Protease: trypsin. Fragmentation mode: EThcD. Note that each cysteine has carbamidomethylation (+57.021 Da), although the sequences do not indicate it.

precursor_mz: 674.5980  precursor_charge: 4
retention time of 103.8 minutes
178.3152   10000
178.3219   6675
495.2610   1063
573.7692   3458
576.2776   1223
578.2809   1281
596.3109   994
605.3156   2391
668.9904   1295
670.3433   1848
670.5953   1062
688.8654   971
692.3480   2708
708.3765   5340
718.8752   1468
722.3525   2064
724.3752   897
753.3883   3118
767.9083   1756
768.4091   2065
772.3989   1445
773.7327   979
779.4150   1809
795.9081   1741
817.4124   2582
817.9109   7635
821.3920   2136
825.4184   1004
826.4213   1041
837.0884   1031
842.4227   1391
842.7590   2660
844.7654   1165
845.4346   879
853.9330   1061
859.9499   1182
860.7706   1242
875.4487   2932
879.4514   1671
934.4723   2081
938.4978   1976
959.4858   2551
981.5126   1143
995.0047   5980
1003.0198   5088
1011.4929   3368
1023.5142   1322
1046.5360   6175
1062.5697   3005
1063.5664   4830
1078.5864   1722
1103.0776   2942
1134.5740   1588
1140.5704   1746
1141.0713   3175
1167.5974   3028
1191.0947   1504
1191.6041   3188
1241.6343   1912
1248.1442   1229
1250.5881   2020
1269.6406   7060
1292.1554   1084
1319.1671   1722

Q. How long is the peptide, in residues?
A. A total of 25 residues.

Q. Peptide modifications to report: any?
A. Modifications to report: none.

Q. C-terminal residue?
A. R, that is, arginine.

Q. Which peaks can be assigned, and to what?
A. b10²⁺ = 495.2610; z10²⁺ = 596.3109; z5 = 605.3156; parent-NH3⁴⁺ = 670.3433; parent-NH3⁴⁺ isotope = 670.5953; c14²⁺ = 688.8654; z6 = 692.3480; c15²⁺ = 753.3883; y13²⁺ = 767.9083; y13²⁺ isotope = 768.4091; c8 = 779.4150; z14²⁺ = 817.4124; c16²⁺ = 817.9109; z7 = 821.3920; y14²⁺ = 825.4184; z23³⁺ = 837.0884; y23³⁺ = 842.4227; y23³⁺ isotope = 842.7590; y15²⁺ = 853.9330; z24³⁺ = 860.7706; z8 = 934.4723; c18²⁺ = 938.4978; z17²⁺ = 959.4858; z18²⁺ = 995.0047; y18²⁺ = 1003.0198; z19²⁺ = 1023.5142; b11 = 1046.5360; z9 = 1062.5697; c11 = 1063.5664; y9 = 1078.5864; c21²⁺ = 1103.0776; z21²⁺ = 1140.5704; z21²⁺ isotope = 1141.0713; c22²⁺ = 1167.5974; z22²⁺ = 1191.0947; z10 = 1191.6041; c24²⁺ = 1269.6406

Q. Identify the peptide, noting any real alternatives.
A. {"VAQTHPGAQVGDVVEEKIESIEFGR": "firm, 99%"}

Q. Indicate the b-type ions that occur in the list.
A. b10 and b11.

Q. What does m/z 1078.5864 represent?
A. m/z 1078.5864 is assigned as y9, that is, the last 9 residues (KIESIEFGR), charge 1+.

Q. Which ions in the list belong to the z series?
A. z5, z6, z7, z8, z9, z10, z14, z17, z18, z19, z21, z22, z23 and z24.

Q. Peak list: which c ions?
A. c8, c11, c14, c15, c16, c18, c21, c22 and c24.